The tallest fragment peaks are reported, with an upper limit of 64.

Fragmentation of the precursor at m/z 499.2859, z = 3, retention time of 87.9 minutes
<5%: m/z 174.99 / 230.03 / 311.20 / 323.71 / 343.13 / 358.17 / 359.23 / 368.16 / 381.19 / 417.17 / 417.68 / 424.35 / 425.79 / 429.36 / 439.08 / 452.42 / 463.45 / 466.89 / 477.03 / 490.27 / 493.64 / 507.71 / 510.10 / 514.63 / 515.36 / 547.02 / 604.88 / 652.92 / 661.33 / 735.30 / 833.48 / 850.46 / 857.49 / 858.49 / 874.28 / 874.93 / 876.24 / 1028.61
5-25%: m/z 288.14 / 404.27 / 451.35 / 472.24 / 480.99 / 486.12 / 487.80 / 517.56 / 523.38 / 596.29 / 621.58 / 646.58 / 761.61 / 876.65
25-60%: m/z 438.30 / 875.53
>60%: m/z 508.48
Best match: [TMTpro]-VLEDNIGYLR [confident]
Modifications: a TMTpro tag on the N-terminus
Share of listed intensity explained: 67%
Cleavages seen: 7 of 9
From protein: Retinol-binding protein 3 (Rbp3, P49194)
Residues: 1035-1044
Measured neutral mass: 1494.836 Da
What each peak is:
311.20,y5++
404.27,b1
425.79,y7++
429.36,b5-H2O++
438.30,b5++
451.35,y3
452.42,y3 isotope
486.12,b6-H2O++
493.64,p-H2O+++
508.48,y4
517.56,b2
523.38,b7++
621.58,y5
646.58,b3
761.61,b4
875.53,b5

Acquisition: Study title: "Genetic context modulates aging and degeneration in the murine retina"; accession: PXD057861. The material is from Mus musculus. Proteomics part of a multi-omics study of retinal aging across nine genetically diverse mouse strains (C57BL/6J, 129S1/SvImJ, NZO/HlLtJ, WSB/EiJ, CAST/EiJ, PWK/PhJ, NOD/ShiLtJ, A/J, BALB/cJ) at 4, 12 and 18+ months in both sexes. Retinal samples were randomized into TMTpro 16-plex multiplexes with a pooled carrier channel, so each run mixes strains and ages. Sample details: material: retina; mixed conditions: nine mouse strains at 4, 12 and 18 months, both sexes, plus pooled carrier channel. The protein sample was treated with trypsin for digestion. Acquisition details: instrument Orbitrap Eclipse, fragmentation CID. Fragment masses are of low resolution, good to about 0.5 m/z.